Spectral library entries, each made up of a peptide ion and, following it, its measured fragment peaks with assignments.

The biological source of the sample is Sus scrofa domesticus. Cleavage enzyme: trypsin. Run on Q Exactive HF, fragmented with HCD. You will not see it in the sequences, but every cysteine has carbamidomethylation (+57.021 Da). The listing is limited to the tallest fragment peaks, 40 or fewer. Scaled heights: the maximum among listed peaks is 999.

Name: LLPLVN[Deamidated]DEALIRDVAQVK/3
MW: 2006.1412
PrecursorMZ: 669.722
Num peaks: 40
147.11 158 y1
175.12 70
183.15 999 internal-LP-CO
185.16 62
199.18 479 a2
211.14 806 internal-LP
227.18 185 b2
246.18 206 y2
310.21 159 internal-PLV
359.03 87
361.03 111
369.22 71
425.24 78 internal-PLVN[Deamidated]
445.28 66 y4
544.35 114 y5
548.33 87 y10-NH3²⁺
556.85 75 y10²⁺
594.33 241 y16³⁺
595.32 119
614.30 141
621.37 192 y11²⁺
678.88 306 y12²⁺
727.38 83 y13-H2O²⁺
736.39 785 y13²⁺
768.41 75
785.93 943 y14²⁺
842.47 286 y15²⁺
890.99 254 y16²⁺
1001.56 67
1027.51 93
1098.54 95
1112.71 64
1114.64 149
1197.62 66
1226.60 106
1227.58 85
1241.72 109 y11
1325.68 174
1471.77 149 y13
1571.87 62
Confidence: 99%